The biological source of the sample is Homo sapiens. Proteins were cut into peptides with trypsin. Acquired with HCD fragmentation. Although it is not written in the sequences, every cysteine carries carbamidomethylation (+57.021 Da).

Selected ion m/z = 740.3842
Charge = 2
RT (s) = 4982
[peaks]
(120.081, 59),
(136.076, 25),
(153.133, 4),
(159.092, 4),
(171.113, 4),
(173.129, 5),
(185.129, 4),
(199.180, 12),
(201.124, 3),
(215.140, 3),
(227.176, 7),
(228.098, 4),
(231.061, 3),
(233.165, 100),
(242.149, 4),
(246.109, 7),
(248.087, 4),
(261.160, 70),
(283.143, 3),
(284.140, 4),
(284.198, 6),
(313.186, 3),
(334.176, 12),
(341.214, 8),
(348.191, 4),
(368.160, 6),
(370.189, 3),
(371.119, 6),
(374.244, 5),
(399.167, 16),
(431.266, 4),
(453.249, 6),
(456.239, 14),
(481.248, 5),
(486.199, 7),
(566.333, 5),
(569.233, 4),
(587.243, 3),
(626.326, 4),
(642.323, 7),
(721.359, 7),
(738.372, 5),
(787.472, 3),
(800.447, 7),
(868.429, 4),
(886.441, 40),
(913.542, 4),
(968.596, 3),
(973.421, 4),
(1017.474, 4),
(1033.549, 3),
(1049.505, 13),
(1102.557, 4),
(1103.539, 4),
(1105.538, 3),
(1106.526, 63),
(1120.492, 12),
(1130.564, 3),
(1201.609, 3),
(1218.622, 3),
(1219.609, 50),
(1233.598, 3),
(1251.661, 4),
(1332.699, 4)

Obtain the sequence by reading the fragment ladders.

The 2+ precursor at m/z 740.3842 corresponds to a neutral mass of 1478.754 Da.

From the C-terminus, the y series, with water plus one proton (19.018) as its origin:
y1 153.133: +134.115 = K(+6.02)
y3 341.214: +188.081 = possibly G + M, or S + T (order not shown)
y4 456.239: +115.025 = D
y5 642.323: +186.084 = W
y7 886.441: +244.118 = possibly F + P, or L/I + M (order not shown)
y8 1049.505: +163.064 = Y
y9 1106.526: +57.021 = G
y10 1219.609: +113.083 = L/I
y11 1332.699: +113.090 = L/I
Last y -> MH+ (whole peptide): 147.06 = F

b ladder (N-terminus first), start = proton (1.007):
b2 261.160: +260.153 = possibly F + L/I (order not shown)
b3 374.244: +113.084 = L/I
b4 431.266: +57.022 = G

The steps fix FLLGY<gap 244.118>WD<gap 188.081>K(+6), where a mass stands for residues that they leave open. L = Leu or Ile.

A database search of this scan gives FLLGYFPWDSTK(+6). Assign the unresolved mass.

FP weighs 244.121, for the gap of 244.118.
ST weighs 188.080, for the gap of 188.081.
The whole peptide comes to 1478.754 Da, against 1478.754 measured.

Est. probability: 0.99
Annotation: imm F 120.081 | imm Y 136.076 | y1 153.133 | imm W 159.092 | internal-LG 171.113 | internal-LL-CO 199.180 | internal-LL 227.176 | a2 233.165 | b2 261.160 | internal-PW 284.140 | internal-LLG 284.198 | internal-LGY 334.176 | y3 341.214 | internal-GYF 368.160 | y6²⁺ 370.189 | b3 374.244 | internal-PWD 399.167 | b4 431.266 | y4 456.239 | internal-LGYF 481.248 | internal-PWDS 486.199 | internal-PWDST 587.243 | y5 642.323 | y6-H2O 721.359 | y7-H2O 868.429 | y7 886.441 | y8 1049.505 | y9 1106.526 | y10-H2O 1201.609 | y10 1219.609 | y11 1332.699